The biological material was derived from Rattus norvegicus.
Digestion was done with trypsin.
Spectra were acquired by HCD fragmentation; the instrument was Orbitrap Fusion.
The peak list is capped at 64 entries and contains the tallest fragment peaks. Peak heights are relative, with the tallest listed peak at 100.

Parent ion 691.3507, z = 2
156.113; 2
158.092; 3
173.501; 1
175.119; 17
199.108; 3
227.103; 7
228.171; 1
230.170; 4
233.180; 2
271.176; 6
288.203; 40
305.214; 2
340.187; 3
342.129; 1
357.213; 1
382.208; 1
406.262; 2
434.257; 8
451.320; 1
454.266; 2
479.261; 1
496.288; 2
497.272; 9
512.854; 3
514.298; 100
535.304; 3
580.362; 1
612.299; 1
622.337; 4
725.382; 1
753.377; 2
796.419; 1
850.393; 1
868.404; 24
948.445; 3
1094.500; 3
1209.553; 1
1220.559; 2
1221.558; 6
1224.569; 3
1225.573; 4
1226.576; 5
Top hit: [+304.2071]-ETSMDPELR
Confidence: 0.99
Precursor error: -0.8 ppm | Intensity explained: 85% | Bond coverage: 7 of 8 | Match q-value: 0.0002 | Observed mass: 1380.687 Da | Order not fixed by the main ion series: P6-E7
Fragment matches:
156.113; 2 <?>
158.092; 3 <y1-NH3>
173.501; 1 <?>
175.119; 17 <y1>
199.108; 3 <internal PE-CO>
227.103; 7 <internal PE>
228.171; 1 <?>
230.170; 4 <?>
233.180; 2 <?>
271.176; 6 <y2-NH3>
288.203; 40 <y2>
305.214; 2 <tag ion>
340.187; 3 <internal PEL>
342.129; 1 <internal DPE>
357.213; 1 <?>
382.208; 1 <?>
406.262; 2 <a1>
434.257; 8 <b1>
451.320; 1 <?>
454.266; 2 <?>
479.261; 1 <?>
496.288; 2 <y4-H2O>
497.272; 9 <y4-NH3>
512.854; 3 <?>
514.298; 100 <y4>
535.304; 3 <b2>
580.362; 1 <?>
612.299; 1 <y5-NH3>
622.337; 4 <b3>
725.382; 1 <a4>
753.377; 2 <b4>
796.419; 1 <?>
850.393; 1 <b5-H2O>
868.404; 24 <b5>
948.445; 3 <y8>
1094.500; 3 <b7>
1209.553; 1 <?>
1220.559; 2 <?>
1221.558; 6 <?>
1224.569; 3 <?>
1225.573; 4 <?>
1226.576; 5 <?>